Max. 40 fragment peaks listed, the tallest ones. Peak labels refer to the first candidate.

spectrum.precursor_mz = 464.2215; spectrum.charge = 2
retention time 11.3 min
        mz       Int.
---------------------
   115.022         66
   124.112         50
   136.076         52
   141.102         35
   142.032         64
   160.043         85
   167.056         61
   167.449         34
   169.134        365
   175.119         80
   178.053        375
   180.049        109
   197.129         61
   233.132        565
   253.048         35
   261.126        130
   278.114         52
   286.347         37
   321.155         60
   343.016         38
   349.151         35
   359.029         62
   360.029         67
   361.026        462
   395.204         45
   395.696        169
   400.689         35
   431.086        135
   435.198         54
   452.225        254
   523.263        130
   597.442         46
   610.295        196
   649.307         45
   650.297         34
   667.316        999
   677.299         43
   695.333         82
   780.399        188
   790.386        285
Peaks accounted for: 136.076 = immonium Y; 175.119 = y1; 197.129 = b2-CH4SO; 233.132 = a2; 261.126 = b2; 278.114 = internal NY; 321.155 = y2-NH3; 435.198 = y3-NH3; 452.225 = y3; 649.307 = y5-H2O; 650.297 = y5-NH3; 667.316 = y5; 780.399 = y6
Assignment: M(+15.99)ISQNYR [0.98]
Monoisotopic mass: 926.4280 Da
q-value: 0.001
Observed mass: 926.428 Da
Order not shown by the fragments: S3-Q4, N5-Y6

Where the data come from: Proteolysis: trypsin. Source instrument: Orbitrap Exploris 240.